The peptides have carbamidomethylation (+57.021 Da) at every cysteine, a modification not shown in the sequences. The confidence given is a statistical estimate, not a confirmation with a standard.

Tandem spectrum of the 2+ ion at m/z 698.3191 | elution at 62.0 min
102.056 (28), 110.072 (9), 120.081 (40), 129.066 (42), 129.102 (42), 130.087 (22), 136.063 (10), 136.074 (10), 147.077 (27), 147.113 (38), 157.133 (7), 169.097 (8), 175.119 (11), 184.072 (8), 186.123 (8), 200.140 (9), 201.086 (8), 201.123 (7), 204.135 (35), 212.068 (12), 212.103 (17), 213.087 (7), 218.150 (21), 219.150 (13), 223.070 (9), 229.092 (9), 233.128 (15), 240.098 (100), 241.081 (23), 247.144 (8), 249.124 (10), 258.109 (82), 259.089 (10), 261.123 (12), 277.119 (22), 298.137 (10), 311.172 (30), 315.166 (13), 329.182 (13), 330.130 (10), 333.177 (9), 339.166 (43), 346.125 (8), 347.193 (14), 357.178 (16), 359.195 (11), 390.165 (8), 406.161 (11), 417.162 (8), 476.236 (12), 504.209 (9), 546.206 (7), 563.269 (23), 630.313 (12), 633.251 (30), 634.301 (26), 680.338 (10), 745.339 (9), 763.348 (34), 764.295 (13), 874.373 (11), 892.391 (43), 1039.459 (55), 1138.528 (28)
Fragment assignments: 240.098 is b2-H2O | 258.109 is b2 | 1039.459 is y9 | 892.391 is y8 | 339.166 is b3-H2O | 129.102 is y1-H2O | 120.081 is Imm-F | 147.113 is y1 | 763.348 is y7 | 102.056 is a1 | 1138.528 is y10 | 634.301 is y6 | 563.269 is y5 | 241.081 is b2-NH3 | 277.119 is FE internal | 130.087 is y1-NH3 | 218.150 is y2 | 357.178 is b3 | 347.193 is y3 | 219.150 is VF-CO internal | 329.182 is a3 | 476.236 is y4 | 406.161 is FEE internal | 874.373 is y8-H2O | 249.124 is FE-CO internal | 330.130 is EEA internal | 200.140 is y2-H2O | 745.339 is y7-H2O | 201.086 is EA internal | 247.144 is VF internal | 346.125 is SEE internal | 417.162 is EEAS internal | 201.123 is y2-NH3
Candidate: EQVFEEASEEAK
Est. probability: 99%
Competing matches: nothing close
Modified residues: none; Calculated mass: 1394.6202 Da; Mass error: +2.5 ppm; Intensity explained: 66%; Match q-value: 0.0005; Order not fixed by the main ion series: E1-Q2

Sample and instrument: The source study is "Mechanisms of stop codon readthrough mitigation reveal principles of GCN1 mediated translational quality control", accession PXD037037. The study's record names Caenorhabditis elegans and Homo sapiens. Protease used: trypsin. Setup: Q Exactive HF, HCD.